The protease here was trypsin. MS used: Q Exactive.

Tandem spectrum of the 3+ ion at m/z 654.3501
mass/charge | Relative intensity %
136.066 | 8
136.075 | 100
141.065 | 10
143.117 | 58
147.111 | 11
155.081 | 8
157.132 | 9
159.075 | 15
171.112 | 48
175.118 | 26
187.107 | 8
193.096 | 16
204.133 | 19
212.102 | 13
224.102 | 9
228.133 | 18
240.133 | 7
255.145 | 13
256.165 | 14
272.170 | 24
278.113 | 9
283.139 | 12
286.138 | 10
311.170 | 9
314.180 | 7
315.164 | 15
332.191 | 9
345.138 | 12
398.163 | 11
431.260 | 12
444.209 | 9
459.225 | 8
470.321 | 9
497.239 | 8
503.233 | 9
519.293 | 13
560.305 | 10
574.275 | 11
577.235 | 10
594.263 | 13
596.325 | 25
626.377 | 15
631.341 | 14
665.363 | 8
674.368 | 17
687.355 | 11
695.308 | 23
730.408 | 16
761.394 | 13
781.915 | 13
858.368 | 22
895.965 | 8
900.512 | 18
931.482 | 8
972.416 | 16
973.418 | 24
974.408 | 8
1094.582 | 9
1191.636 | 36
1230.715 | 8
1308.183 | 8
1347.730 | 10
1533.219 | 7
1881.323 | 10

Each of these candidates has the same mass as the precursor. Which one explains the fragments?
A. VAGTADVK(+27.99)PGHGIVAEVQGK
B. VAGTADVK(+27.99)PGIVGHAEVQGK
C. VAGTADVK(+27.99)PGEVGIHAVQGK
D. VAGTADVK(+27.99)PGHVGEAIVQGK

Option A.

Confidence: highly likely
Identified fragments:
ion	m/z
a2	143.12
b2	171.11
y12	1191.64
y12++	596.33
y2	204.13
y9	900.51
b3	228.13
y13++	674.37
y7	730.41
y3-NH3	315.16
internal GT	159.08
internal VK(+27.99)	256.17
y6	631.34
y10++	519.29
y4	431.26
internal GTAD	345.14
y1	147.11
y13	1347.73
internal ADV	286.14
internal GT-H2O	141.07
y5	560.31
y3	332.19
y11	1094.58
b4-H2O	311.17
internal PG	155.08
y13-H2O++	665.36
b6-H2O	497.24
y19++	931.48
y18++	895.97
y2-NH3	187.11
y3-H2O	314.18